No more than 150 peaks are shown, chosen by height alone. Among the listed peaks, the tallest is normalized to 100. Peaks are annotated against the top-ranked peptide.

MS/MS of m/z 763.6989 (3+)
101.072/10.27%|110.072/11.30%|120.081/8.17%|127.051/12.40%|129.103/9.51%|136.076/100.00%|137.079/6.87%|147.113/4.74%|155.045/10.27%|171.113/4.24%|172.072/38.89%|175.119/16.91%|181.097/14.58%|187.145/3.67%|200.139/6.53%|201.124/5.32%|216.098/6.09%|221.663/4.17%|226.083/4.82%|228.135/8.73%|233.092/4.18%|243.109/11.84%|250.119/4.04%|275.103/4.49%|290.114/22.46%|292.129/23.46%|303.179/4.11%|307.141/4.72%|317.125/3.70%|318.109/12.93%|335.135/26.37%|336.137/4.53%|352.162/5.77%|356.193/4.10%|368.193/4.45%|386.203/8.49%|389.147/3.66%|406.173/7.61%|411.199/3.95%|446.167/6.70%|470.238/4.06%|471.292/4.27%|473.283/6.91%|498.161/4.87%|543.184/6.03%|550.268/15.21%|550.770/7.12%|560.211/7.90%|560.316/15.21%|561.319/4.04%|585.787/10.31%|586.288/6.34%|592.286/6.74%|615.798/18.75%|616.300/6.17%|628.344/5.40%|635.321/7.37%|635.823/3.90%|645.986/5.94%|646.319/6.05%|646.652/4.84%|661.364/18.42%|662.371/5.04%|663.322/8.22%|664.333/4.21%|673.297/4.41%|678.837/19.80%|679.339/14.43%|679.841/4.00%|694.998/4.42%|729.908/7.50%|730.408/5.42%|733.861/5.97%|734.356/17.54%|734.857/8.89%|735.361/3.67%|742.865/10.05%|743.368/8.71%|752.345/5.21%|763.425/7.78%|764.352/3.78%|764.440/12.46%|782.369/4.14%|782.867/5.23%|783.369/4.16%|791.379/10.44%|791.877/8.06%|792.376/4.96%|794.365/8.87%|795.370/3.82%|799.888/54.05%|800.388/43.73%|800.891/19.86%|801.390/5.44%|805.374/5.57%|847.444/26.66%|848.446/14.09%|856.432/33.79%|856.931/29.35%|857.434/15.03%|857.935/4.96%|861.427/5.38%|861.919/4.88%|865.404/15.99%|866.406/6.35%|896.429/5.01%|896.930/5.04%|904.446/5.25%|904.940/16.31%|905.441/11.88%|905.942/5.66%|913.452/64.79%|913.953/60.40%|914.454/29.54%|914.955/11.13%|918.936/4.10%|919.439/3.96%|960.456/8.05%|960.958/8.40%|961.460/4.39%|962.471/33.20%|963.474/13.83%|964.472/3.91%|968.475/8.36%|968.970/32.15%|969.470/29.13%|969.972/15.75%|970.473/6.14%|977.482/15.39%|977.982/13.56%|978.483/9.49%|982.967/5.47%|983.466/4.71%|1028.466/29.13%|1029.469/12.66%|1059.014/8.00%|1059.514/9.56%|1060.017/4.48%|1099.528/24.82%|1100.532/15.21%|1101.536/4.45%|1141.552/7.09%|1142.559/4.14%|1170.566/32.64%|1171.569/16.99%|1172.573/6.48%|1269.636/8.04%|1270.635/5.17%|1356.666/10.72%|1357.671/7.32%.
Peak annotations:
101.072	immonium Q
110.072	immonium H
136.076	immonium Y
137.079	immonium Y isotope
155.045	b2-NH3
171.113	int. VA
172.072	b2
175.119	y1
200.139	int. NL-CO
216.098	int. QS
228.135	int. NL
243.109	int. QN
292.129	int. YQ
303.179	y2
307.141	a3
317.125	b3-H2O
318.109	b3-NH3
335.135	b3
336.137	b3 isotope
356.193	int. QNL
386.203	int. QSVA
406.173	int. NYQ
446.167	b4-NH3
470.238	int. QNLN
473.283	y4
550.268	y9++
550.770	y9++ isotope
560.211	b5-NH3
560.316	y5
561.319	y5 isotope
585.787	y10++
586.288	y10++ isotope
635.321	y11++
635.823	y11++ isotope
661.364	y6
662.371	y6 isotope
673.297	b6-NH3
678.837	y12++
679.339	y12++ isotope
679.841	y12++ 2nd isotope
733.861	y13-H2O++
734.356	y13-NH3++
734.857	y13-NH3++ isotope
735.361	y13-NH3++ 2nd isotope
742.865	y13++
743.368	y13++ isotope
791.379	y14-NH3++
791.877	y14-NH3++ isotope
792.376	y14-NH3++ 2nd isotope
799.888	y14++
800.388	y14++ isotope
800.891	y14++ 2nd isotope
801.390	y14++ 3rd isotope
847.444	y7
848.446	y7 isotope
856.432	y15++
856.931	y15++ isotope
857.434	y15++ 2nd isotope
857.935	y15++ 3rd isotope
904.446	y16-H2O++
904.940	y16-NH3++
905.441	y16-NH3++ isotope
905.942	y16-NH3++ 2nd isotope
913.452	y16++
913.953	y16++ isotope
914.454	y16++ 2nd isotope
914.955	y16++ 3rd isotope
962.471	y8
963.474	y8 isotope
964.472	y8 2nd isotope
968.475	y17-H2O++
968.970	y17-NH3++
969.470	y17-NH3++ isotope
969.972	y17-NH3++ 2nd isotope
970.473	y17-NH3++ 3rd isotope
977.482	y17++
977.982	y17++ isotope
978.483	y17++ 2nd isotope
1059.014	y18++
1059.514	y18++ isotope
1060.017	y18++ 2nd isotope
1099.528	y9
1100.532	y9 isotope
1101.536	y9 2nd isotope
1170.566	y10
1171.569	y10 isotope
1172.573	y10 2nd isotope
1269.636	y11
1270.635	y11 isotope
1356.666	y12
1357.671	y12 isotope
Sequences that fit:
#1 GNYQNLNQSVAHDWTSGLQR via the M+1 peak, high, 90%
Modifications: none; Theoretical neutral mass: 2287.0730 Da; Share of listed intensity explained: 77%; Bonds covered: 17 of 19; From protein: Rho guanine nucleotide exchange factor 10 (ARHGEF10, O15013); Protein positions: 775-794; Precursor neutral mass: 2288.075 Da (M+1 peak)

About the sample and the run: The biological material was derived from Homo sapiens. Experimental condition: material: bladder tissue; method: LC-MS/MS, Q Exactive HF. Digest: trypsin. Fragmentation type: HCD.